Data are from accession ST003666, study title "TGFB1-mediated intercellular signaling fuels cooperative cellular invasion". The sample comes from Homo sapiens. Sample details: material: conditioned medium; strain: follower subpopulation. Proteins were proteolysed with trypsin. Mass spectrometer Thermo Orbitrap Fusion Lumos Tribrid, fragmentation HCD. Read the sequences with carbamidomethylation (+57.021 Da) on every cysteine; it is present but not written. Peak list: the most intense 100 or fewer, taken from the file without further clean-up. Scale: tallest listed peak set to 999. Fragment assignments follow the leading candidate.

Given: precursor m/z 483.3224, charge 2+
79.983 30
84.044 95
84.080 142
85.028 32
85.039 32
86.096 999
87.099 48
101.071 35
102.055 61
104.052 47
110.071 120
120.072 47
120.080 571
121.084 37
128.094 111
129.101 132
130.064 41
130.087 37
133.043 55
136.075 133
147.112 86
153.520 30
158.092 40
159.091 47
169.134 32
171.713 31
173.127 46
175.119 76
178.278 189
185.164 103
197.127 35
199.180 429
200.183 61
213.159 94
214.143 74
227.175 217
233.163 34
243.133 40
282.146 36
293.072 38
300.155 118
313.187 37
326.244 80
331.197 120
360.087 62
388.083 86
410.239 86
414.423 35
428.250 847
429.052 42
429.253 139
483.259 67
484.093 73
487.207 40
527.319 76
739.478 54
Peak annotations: 147.112 (y1 +K), 331.197 (y3 +PS), 428.250 (y4 +P), 527.319 (y5 +V), 739.478 (y7 +VL), 227.175 (b2 +LI), 326.244 (b3 +V), 129.101 (y1-H2O), 130.087 (y1-NH3), 313.187 (y3-H2O), 410.239 (y4-H2O), 199.180 (a2), 169.134 (int(VP-CO)), 185.164 (int(IV-CO)), 197.127 (int(VP)), 213.159 (int(IV)), 282.146 (int(PPS)), 84.080 (immonium K-NH3), 86.096 (immonium L/I), 87.099 (immonium L/I M+1), 200.183 (a2 M+1), 429.253 (y4 M+1)
Peptide candidates:
#1 LIVLVPPSK (high, 98%)
Monoisotopic mass: 964.6321 Da | Intensity explained: 60% | Bond coverage: 6 of 8 | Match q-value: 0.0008 | Observed mass: 964.630 Da